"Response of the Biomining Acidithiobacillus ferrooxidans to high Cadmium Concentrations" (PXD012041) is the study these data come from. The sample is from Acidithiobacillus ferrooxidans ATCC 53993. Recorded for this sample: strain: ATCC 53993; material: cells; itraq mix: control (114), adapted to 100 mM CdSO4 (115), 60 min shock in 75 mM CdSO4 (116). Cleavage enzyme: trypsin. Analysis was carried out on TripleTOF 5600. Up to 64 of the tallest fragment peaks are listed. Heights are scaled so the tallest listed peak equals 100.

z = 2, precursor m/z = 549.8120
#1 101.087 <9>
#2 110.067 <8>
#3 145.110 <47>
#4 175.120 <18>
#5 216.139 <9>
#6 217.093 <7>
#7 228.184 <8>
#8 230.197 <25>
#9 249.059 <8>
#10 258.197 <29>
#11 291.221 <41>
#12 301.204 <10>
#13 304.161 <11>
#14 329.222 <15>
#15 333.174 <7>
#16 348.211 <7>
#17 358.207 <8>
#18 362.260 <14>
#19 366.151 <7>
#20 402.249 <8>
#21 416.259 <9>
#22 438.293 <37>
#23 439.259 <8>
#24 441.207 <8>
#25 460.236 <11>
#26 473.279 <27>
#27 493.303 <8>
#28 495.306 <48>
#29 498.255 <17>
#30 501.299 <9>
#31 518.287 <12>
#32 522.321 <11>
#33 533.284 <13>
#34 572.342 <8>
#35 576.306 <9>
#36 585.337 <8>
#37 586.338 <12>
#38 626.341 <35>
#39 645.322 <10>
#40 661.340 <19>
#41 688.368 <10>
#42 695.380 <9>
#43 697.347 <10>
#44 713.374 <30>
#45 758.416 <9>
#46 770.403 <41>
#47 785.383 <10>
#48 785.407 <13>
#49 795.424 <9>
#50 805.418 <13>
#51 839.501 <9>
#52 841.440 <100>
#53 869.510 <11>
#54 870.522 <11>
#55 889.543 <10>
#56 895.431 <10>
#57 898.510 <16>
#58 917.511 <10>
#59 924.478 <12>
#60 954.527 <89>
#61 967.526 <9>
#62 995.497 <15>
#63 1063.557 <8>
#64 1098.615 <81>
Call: (itraq4)-IAGSMGFK(itraq4), probability 0.99
PTMs: an iTRAQ 4-plex tag on the N-terminus and an iTRAQ 4-plex tag on K8
Molecular formula: C44[13C]6H83N11[15N]2O12S
Precursor error: -4.8 ppm
Backbone bonds with an ion: 6 of 7
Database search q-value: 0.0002
Organism: Acidithiobacillus ferrooxidans
Order taken from the database: F7-K8
Peak labels: y3 +GFK(itraq4) 495.306, y4 +M 626.341, y5 +S 713.374, y6 +G 770.403, y7 +A 841.440, b1 +(itraq4)-I 258.197, b4 +AGS 473.279, b6 +MG 661.340, y5-H2O 695.380, a1 230.197, parent 1098.615, tag ion 145.110